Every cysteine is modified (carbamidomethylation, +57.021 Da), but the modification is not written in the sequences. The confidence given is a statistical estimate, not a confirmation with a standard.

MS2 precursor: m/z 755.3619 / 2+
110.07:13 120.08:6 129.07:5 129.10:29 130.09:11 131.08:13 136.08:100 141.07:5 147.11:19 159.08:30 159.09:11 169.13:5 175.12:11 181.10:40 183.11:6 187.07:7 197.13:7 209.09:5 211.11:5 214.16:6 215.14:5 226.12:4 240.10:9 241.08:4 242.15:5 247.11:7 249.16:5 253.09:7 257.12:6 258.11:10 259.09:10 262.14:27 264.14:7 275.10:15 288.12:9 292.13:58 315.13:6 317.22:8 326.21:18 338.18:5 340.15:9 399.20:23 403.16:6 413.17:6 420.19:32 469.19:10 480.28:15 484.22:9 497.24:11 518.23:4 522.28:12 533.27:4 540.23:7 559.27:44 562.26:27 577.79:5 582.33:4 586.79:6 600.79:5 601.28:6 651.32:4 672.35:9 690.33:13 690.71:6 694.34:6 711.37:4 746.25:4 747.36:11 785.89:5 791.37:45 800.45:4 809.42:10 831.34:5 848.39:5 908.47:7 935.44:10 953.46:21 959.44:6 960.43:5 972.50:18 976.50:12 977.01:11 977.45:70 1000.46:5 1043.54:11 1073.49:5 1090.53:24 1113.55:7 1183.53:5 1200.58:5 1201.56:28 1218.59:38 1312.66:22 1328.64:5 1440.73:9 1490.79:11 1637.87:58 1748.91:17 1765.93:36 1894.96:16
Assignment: YQQLWTQYHDK (prob. 99%)
Calculated monoisotopic mass: 1508.7048 Da | Error: +2.9 ppm | Matched intensity: 47% | Cleavages seen: 9 of 10 | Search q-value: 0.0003 | Source protein: Altronate oxidoreductase (uxaB, A0A7H8UGV7) | Location: 421-431
Fragment assignments: 110.07 imm H, 129.10 y1-H2O, 130.09 y1-NH3, 136.08 imm Y, 147.11 y1, 159.09 imm W, 214.16 int(QL-CO), 242.15 int(QL), 253.09 int(HD), 257.12 int(QQ), 262.14 y2, 264.14 a2, 275.10 b2-NH3, 292.13 b2, 399.20 y3, 403.16 b3-NH3, 420.19 b3, 533.27 b4, 562.26 y4, 600.79 y9-H2O++, 601.28 y9-NH3++, 690.33 y5, 791.37 y6, 959.44 y7-H2O, 960.43 y7-NH3, 977.45 y7, 1090.53 y8, 1200.58 y9-H2O, 1201.56 y9-NH3, 1218.59 y9, 1328.64 y10-H2O

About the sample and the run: Sample: Enterobacter cloacae. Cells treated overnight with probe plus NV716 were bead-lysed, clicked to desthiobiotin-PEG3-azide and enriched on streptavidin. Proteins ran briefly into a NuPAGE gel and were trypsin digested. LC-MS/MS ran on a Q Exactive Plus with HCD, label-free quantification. The sample: strain: ATCC 23355; material: cell lysate; extract: streptavidin enrichment of click-labelled proteins. Digestion protease: trypsin. Spectrometer: Q Exactive Plus. Charge deconvolution was applied to those fragments whose charge was readable.